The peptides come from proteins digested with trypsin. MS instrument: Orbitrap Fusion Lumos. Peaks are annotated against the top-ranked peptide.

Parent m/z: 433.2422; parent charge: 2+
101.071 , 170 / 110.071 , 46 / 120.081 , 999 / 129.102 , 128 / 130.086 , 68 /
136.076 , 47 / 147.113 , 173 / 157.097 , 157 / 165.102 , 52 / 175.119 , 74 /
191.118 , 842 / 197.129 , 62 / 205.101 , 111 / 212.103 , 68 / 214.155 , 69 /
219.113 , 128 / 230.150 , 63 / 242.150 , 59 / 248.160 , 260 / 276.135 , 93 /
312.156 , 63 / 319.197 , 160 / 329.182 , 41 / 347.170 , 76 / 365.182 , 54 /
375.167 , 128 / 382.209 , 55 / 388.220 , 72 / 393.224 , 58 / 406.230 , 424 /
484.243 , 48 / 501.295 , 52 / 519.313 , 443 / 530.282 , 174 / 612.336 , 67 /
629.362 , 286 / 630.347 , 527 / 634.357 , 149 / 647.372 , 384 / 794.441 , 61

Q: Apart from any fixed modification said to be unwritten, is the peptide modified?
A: Nope.

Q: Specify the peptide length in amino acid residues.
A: 8 residues long.

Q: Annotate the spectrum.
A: 147.11 y1 | 248.16 y2 | 319.20 y3 | 406.23 y4 | 519.31 y5 | 647.37 y6 | 794.44 y7 | 219.11 b2 | 347.17 b3 | 129.10 y1-H2O | 130.09 y1-NH3 | 230.15 y2-H2O | 388.22 y4-H2O | 629.36 y6-H2O | 630.35 y6-NH3 | 191.12 a2 | 214.16 int(QL-CO) | 242.15 int(QL) | 276.14 int(FQ) | 329.18 int(QLS) | 101.07 imm(Q) | 120.08 imm(F)

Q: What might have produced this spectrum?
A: AFQLSATK, 99%